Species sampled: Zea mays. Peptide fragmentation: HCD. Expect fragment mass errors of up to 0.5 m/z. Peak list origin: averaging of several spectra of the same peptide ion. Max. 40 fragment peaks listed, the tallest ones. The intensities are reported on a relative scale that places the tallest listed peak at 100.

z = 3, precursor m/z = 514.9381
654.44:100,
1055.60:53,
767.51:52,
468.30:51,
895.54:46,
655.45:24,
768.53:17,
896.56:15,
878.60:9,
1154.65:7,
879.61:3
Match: GAIFVC(+57.02)QIWHVGR (99%)
Chemical formula: C71H107N21O16S
Calculated mass: 1541.7925 Da
Bond coverage: 6 of 12
Residues whose order the peaks leave open: G1-F4, H10-R13
Annotation:
468.30,y4
654.44,y5
655.45,y5 isotope
767.51,y6
768.53,y6 isotope
878.60,y7-NH3
879.61,y7-NH3 isotope
895.54,y7
896.56,y7 isotope
1055.60,y8
1154.65,y9